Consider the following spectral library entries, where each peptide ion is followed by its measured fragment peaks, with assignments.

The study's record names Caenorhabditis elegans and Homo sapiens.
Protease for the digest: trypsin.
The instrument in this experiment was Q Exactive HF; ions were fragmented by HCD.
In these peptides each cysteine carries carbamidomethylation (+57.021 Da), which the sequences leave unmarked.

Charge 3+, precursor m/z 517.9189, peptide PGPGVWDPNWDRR
110.071=19%
112.087=10% imm. R-NH3
120.080=17%
127.086=57% a2
129.102=30%
130.086=12%
136.076=14%
147.112=23%
155.081=87% b2
159.091=14% imm. W
167.082=9%
175.119=80% y1
199.180=100%
212.103=34% GPG internal
215.139=17%
226.154=17%
227.175=58%
243.134=13%
244.166=15%
249.097=21%
254.150=21% PGV internal
258.090=40%
260.113=16%
260.197=11%
265.167=9%
283.175=30%
299.060=14%
303.176=25%
303.634=11%
309.156=10% b4
311.172=11% GPGV internal
313.210=18% y2-H2O
331.222=60% y2
340.125=11%
371.174=14%
380.231=13% a5
408.224=9% b5
420.228=11%
422.213=92% y6++
513.209=33% WDPN internal
555.257=30% PGVWD internal
563.262=16%
564.263=24% y8-NH3++
565.263=34%
572.770=9% y8++
583.283=19%
612.277=13%
650.814=17% y10++
669.309=15% PNWDR internal
676.295=11%
687.323=20%
692.301=10%
693.305=29%
694.302=61%
699.341=10% y11++
709.333=11% b7
727.850=19% y12++
806.389=33% b8
807.390=87%
825.414=19% y6-H2O
826.401=30% y6-NH3
843.417=26% y6
920.474=18%
1127.503=8% y8-NH3
Estimated confidence: very strong, 99%

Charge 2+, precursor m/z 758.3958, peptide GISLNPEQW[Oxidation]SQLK
110.071=22%
120.081=30%
127.050=8%
129.102=100% y1-H2O
130.086=20% y1-NH3
136.075=39%
143.118=63% a2
147.113=37% y1
155.081=12%
157.133=9%
171.112=42% b2
173.128=49% IS-CO internal
175.118=16%
183.112=11% IS-H2O internal
183.149=8%
185.091=8%
185.128=8%
200.138=8% LN-CO internal
201.123=38% IS internal
212.103=25% NP internal
216.097=8% SQ internal
224.102=29%
227.102=15% PE internal
228.133=14% LN internal
240.134=60% b3-H2O
242.148=12% QL internal
254.149=14%
258.111=7%
258.144=46% b3
260.196=22% y2
295.140=12%
303.616=8%
303.659=33%
309.155=10%
310.136=8%
315.165=16% SLN internal
325.184=9% LNP internal
325.224=12%
337.149=9% PEQ-H2O internal
353.220=20% b4-H2O
354.175=14%
355.160=25% PEQ internal
372.186=10%
388.255=7% y3
400.159=13%
422.238=8%
440.250=14%
453.244=9%
464.247=14%
468.243=8% b5-NH3
475.287=24% y4
513.245=11%
557.234=15% PEQW[Oxidation] internal
659.351=48% y5-H2O
677.364=11% y5
788.402=9%
805.417=14% y6
836.488=7%
846.435=34%
934.463=7% y7
1014.496=9% y8-NH3
1031.514=81% y8
1145.561=24% y9
1288.732=10%
Estimated confidence: strong, 90%